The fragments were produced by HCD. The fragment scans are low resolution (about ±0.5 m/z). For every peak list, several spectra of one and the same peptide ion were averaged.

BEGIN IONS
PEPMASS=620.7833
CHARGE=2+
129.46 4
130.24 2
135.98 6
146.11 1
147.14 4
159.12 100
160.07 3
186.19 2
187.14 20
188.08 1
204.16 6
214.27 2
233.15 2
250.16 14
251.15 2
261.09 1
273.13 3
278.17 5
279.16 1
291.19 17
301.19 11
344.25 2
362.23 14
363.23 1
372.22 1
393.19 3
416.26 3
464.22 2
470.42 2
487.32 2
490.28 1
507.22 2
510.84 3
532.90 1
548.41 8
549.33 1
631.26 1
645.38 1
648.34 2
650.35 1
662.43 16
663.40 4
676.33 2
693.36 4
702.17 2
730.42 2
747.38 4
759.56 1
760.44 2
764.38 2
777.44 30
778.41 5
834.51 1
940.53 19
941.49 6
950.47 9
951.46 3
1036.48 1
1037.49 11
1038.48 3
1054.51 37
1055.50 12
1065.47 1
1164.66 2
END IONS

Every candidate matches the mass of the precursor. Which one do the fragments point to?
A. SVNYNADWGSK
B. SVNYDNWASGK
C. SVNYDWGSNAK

The peptide is SVNYDNWASGK (B).

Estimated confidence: 0.99
Annotated peaks: y9 at 1054.51 | y7 at 777.44 | b2 at 187.14 | y8 at 940.53 | y3 at 291.19 | y6 at 662.43 | y4 at 362.23 | y9 iso1 at 1055.50 | b9 at 1037.49 | b3 at 301.19 | b8 at 950.47 | y5 at 548.41 | y2 at 204.16 | Imm-Y at 135.98 | y8 iso1 at 941.49 | y7 iso1 at 778.41 | b6 at 693.36 | y1 at 147.14 | y6 iso1 at 663.40 | b9 iso1 at 1038.48 | b8 iso1 at 951.46 | y2-H2O at 186.19 | b6-NH3 at 676.33 | y5 iso1 at 549.33 | y4 iso1 at 363.23